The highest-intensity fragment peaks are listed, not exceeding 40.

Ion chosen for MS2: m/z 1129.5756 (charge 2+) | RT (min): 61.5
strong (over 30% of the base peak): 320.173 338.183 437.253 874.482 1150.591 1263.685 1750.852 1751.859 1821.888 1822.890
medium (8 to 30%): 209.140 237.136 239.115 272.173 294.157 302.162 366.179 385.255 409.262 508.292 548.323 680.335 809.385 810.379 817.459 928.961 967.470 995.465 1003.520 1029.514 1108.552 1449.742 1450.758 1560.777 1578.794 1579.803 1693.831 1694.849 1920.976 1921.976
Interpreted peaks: 272.173 -> y2 +PR, 385.255 -> y3 +L, 548.323 -> y4 +Y, 817.459 -> y7 +PAT, 874.482 -> y8 +G, 1003.520 -> y9 +E, 1150.591 -> y10 +F, 1263.685 -> y11 +L, 1449.742 -> y12 +W, 1578.794 -> y13 +E, 1693.831 -> y14 +D, 1750.852 -> y15 +G, 1821.888 -> y16 +A, 1920.976 -> y17 +V, 1029.514 -> y18^2 +H, 338.183 -> b3 +VTH, 437.253 -> b4 +V, 508.292 -> b5 +A, 680.335 -> b7 +GD, 809.385 -> b8 +E, 995.465 -> b9 +W, 1108.552 -> b10 +L, 1560.777 -> y13-H2O, 320.173 -> b3-H2O, 967.470 -> a9, 209.140 -> int(HV-CO), 237.136 -> int(HV), 239.115 -> int(TH), 1450.758 -> y12 13C, 1579.803 -> y13 13C, 1751.859 -> y15 13C, 1822.890 -> y16 13C, 1921.976 -> y17 13C
Sequences that fit:
* VTHVAGDEWLFEGPATYLPR | almost certain
Modified residues: none
Chemical formula: C105H152N26O30
Calculated monoisotopic mass: 2257.1168 Da
Mass error: +8.8 ppm
Explained intensity: 91%
Protein: Major vault protein alpha (mvpA, P34118)
Species: Dictyostelium discoideum
Observed mass: 2257.137 Da
Order not fixed by the main ion series: V1-T2, P14-T16, P19-R20

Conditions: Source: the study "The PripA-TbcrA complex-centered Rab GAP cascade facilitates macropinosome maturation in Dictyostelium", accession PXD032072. Sample from Dictyostelium discoideum. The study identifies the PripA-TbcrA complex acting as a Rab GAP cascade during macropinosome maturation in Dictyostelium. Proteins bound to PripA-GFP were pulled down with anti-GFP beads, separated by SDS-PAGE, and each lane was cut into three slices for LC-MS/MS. Enzymatic digestion was performed using trypsin. Mass spectrometer Q Exactive, fragmentation HCD.